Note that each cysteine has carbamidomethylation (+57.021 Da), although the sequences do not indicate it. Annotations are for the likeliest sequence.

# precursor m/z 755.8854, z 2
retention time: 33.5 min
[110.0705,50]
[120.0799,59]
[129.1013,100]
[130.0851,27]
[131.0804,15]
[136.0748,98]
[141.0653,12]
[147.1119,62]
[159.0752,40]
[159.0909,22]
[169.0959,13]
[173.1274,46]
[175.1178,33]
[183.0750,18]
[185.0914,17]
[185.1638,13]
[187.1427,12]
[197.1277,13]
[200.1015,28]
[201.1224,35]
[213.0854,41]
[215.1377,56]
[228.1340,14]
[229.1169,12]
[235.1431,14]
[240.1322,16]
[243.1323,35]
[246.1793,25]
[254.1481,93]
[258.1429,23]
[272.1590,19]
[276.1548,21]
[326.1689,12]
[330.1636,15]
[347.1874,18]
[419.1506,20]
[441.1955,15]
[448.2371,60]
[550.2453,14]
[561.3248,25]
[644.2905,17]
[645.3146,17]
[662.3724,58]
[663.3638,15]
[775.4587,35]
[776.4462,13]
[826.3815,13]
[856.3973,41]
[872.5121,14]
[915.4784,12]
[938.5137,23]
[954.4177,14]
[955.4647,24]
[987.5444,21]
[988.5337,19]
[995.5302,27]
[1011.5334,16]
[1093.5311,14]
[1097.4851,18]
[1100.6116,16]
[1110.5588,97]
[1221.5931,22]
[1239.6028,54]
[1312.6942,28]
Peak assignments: {"147.1119": "y1+", "276.1548": "y2+", "347.1874": "y3+", "448.2371": "y4+", "561.3248": "y5+", "662.3724": "y6+", "775.4587": "y7+", "938.5137": "y8+", "995.5302": "y9+", "1110.5588": "y10+", "1239.6028": "y11+", "159.0752": "b2+", "272.1590": "b3+", "129.1013": "y1-H2O+", "130.0851": "y1-NH3+", "258.1429": "y2-H2O+", "330.1636": "y3-NH3+", "1093.5311": "y10-NH3+", "1221.5931": "y11-H2O+", "141.0653": "b2-H2O+", "254.1481": "b3-H2O+", "131.0804": "a2+", "173.1274": "SL-CO internal", "187.1427": "LT-CO internal", "197.1277": "LT-H2O internal", "201.1224": "SL internal", "215.1377": "LT internal", "243.1323": "LE internal", "136.0748": "imm. Y"}
Possible identities:
1) ASLEN(+0.98)GYLTITAEK: very strong, 99%
Mods: deamidation on N5; Formula: C66H107N15O25; Share of listed intensity explained: 61%; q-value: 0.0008

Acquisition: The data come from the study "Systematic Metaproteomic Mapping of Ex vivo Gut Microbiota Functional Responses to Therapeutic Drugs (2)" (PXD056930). Sample conditions: organism: human gut metagenome; material: feces (ex vivo cultured gut microbiota). Proteolysis was carried out with trypsin. Tandem mass spectra were obtained on Orbitrap Exploris 480 by means of HCD fragmentation.